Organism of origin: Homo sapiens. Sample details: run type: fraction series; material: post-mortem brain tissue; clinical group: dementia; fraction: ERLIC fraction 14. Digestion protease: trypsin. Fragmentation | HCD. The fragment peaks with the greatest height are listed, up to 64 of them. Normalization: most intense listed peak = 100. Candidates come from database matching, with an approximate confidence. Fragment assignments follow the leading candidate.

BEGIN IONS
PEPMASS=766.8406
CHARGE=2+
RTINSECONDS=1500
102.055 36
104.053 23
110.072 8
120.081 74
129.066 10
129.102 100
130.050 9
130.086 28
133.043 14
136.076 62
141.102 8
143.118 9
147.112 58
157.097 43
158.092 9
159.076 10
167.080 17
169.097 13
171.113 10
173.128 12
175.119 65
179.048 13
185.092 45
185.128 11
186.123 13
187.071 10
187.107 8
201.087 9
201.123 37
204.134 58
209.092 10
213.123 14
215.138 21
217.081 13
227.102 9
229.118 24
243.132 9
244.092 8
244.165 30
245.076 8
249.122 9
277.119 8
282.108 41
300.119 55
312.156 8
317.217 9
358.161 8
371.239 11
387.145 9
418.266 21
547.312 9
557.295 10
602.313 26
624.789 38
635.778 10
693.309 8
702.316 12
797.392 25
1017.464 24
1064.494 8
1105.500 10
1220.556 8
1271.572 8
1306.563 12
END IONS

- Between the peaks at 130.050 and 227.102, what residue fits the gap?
  It works out to 97.052, which fits proline (P) (residue mass 97.053).

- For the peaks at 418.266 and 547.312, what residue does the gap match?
  It works out to 129.046, which fits glutamate (E) (residue mass 129.043).

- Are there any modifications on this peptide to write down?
  The answer is yes: acetylation on the N-terminus.

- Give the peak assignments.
  m/z 147.112: y1
m/z 204.134: y2
m/z 317.217: y3
m/z 418.266: y4
m/z 547.312: y5
m/z 797.392: y7
m/z 1306.563: y12
m/z 702.316: y13++
m/z 130.050: b1
m/z 227.102: b2
m/z 129.102: y1-H2O
m/z 130.086: y1-NH3
m/z 186.123: y2-H2O
m/z 187.107: y2-NH3
m/z 693.309: y13-H2O++
m/z 209.092: b2-H2O
m/z 102.055: a1
m/z 282.108: internal PSD-H2O
m/z 300.119: internal PSD
m/z 136.076: Imm-Y

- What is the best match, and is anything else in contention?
  [Acetyl]-SPSDSGYSYETIGK, very strong